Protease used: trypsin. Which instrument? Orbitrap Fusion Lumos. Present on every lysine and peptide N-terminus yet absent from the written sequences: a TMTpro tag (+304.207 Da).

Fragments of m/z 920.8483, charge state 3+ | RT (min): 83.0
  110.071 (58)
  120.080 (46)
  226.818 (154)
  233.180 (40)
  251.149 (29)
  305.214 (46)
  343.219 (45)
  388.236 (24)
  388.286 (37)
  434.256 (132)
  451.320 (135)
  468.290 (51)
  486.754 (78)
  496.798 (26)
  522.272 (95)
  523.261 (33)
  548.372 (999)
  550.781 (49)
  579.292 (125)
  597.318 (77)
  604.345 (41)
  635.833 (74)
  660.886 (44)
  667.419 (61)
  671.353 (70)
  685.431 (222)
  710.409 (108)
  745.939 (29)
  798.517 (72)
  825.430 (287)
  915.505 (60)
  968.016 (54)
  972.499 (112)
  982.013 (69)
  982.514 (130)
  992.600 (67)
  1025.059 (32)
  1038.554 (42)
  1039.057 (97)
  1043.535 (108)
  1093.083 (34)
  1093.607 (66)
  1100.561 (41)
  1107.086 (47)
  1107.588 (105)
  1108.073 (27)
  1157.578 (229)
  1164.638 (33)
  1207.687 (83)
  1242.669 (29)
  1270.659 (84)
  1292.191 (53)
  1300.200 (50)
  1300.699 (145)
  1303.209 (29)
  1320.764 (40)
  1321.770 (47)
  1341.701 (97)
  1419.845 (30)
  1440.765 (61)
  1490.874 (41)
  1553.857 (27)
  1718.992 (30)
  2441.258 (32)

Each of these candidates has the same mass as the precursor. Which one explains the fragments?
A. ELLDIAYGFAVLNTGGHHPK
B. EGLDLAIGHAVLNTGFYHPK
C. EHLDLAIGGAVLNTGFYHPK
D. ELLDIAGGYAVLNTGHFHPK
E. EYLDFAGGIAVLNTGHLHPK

The answer is E. b and y ions that find a matching peak: 8 for A, 7 for B, 8 for C, 8 for D and 30 for E.

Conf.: very high
Peak identities: 110.071 is H immonium, 120.080 is F immonium, 251.149 is internal-HL, 305.214 is tag ion, 343.219 is y3^2, 434.256 is b1, 451.320 is y1, 468.290 is y5^2, 496.798 is y6^2, 548.372 is y2, 597.318 is b2, 604.345 is y8^2, 660.886 is y9^2, 667.419 is y3-H2O, 685.431 is y3, 710.409 is b3, 745.939 is y11^2, 798.517 is y4, 825.430 is b4, 972.499 is b5, 982.013 is b16^2, 982.514 is b16^2 13C, 992.600 is y6, 1038.554 is b17^2, 1039.057 is b17^2 13C, 1043.535 is b6, 1100.561 is b7, 1107.086 is b18^2, 1107.588 is b18^2 13C, 1157.578 is b8, 1207.687 is y8, 1242.669 is a9, 1270.659 is b9, 1320.764 is y9, 1321.770 is y9 13C, 1341.701 is b10, 1419.845 is y10, 1440.765 is b11, 1490.874 is y11, 1553.857 is b12